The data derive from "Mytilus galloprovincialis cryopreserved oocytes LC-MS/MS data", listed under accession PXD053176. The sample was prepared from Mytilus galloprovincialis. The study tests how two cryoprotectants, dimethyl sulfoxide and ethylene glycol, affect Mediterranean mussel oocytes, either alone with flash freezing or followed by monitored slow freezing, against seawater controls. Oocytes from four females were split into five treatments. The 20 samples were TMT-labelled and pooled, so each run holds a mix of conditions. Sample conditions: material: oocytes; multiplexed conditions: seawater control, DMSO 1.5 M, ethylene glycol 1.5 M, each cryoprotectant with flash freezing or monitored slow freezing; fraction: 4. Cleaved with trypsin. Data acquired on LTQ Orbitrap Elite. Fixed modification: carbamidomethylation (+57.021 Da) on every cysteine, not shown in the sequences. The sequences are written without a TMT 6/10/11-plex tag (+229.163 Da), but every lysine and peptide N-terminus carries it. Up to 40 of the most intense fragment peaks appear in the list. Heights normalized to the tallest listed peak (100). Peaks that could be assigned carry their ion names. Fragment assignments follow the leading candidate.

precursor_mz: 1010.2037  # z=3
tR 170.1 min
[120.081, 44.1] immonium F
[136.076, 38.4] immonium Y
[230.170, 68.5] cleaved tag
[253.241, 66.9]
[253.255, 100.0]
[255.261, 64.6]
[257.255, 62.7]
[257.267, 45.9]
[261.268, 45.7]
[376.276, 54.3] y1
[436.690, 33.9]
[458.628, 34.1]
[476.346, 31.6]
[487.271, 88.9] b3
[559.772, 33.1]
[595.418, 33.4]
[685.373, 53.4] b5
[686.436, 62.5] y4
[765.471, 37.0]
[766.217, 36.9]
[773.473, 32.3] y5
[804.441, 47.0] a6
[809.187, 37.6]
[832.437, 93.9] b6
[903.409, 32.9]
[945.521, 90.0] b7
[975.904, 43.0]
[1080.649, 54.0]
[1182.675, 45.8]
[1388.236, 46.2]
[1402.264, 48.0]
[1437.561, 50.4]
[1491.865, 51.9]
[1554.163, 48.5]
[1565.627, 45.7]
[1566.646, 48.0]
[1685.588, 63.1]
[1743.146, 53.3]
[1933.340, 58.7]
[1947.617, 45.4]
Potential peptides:
1) DAAPTFIPTSYYLQIDETSPVNK: strong
Modifications: only the fixed ones; Error: +1.5 ppm; Matched intensity: 33%; Organism: Mytilus galloprovincialis; Observed mass: 3027.589 Da